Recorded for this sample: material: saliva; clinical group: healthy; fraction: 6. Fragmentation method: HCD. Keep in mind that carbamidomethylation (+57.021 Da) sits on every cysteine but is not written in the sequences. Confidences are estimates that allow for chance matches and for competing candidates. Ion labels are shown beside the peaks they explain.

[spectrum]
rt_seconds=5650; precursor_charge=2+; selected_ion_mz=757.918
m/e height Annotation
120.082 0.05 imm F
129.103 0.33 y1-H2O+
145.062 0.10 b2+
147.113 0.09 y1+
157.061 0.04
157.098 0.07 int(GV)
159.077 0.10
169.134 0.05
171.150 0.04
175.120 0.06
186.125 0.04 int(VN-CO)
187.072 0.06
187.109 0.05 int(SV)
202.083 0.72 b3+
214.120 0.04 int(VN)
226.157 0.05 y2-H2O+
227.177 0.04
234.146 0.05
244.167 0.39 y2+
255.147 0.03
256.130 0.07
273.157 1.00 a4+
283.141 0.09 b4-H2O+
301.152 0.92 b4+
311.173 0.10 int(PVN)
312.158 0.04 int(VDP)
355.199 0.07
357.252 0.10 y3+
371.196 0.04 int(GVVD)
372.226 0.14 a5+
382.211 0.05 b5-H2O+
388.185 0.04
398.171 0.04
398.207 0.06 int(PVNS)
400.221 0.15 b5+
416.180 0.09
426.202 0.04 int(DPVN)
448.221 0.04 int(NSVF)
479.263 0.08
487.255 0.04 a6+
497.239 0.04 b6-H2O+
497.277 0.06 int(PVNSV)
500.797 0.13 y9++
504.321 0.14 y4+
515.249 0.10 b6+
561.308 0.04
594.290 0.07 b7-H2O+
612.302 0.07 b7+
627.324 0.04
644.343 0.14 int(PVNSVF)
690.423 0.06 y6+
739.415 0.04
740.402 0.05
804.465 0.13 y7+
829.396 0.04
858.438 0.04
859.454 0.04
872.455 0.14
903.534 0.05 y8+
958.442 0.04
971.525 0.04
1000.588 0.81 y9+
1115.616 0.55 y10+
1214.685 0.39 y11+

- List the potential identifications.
  SGGVVDPVNSVFLPK
Conf.: 0.99